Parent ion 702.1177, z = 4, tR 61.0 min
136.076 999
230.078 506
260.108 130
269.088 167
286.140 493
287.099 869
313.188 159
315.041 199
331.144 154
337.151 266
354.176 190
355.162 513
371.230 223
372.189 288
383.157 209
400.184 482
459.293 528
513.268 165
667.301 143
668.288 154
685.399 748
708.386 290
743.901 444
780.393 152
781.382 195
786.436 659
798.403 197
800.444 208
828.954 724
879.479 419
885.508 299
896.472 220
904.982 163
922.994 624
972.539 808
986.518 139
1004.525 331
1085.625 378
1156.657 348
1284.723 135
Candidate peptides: {"DNGIIGDIYSTGLAMQALSVTPEPSKK": "99%"}
Molecular formula: C122H201N31O42S
Precursor error: +5.4 ppm
Bond coverage: 18 of 26
Source protein: Cobalamin binding intrinsic factor (CBLIF, P27352)
Protein positions: 216-242
Organism: Homo sapiens
Precursor neutral mass: 2804.442 Da
Order taken from the database: D1-N2, G6-I8, T21-E23, P24-K27
Fragment annotation: 459.293 y4, 786.436 y7, 885.508 y8, 972.539 y9, 1085.625 y10, 1156.657 y11, 1284.723 y12, 708.386 y13²⁺, 743.901 y14²⁺, 800.444 y15²⁺, 828.954 y16²⁺, 879.479 y17²⁺, 922.994 y18²⁺, 1004.525 y19²⁺, 230.078 b2, 287.099 b3, 400.184 b4, 513.268 b5, 798.403 b8, 269.088 b3-H2O, 383.157 b4-NH3, 667.301 b7-H2O, 668.288 b7-NH3, 780.393 b8-H2O, 781.382 b8-NH3, 372.189 a4, 260.108 internal MQ, 286.140 internal IGD, 313.188 internal QAL, 331.144 internal AMQ, 371.230 internal ALSV, 136.076 immonium Y

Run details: Biological source: Homo sapiens. Protease: trypsin. Note that fragmentation was by HCD.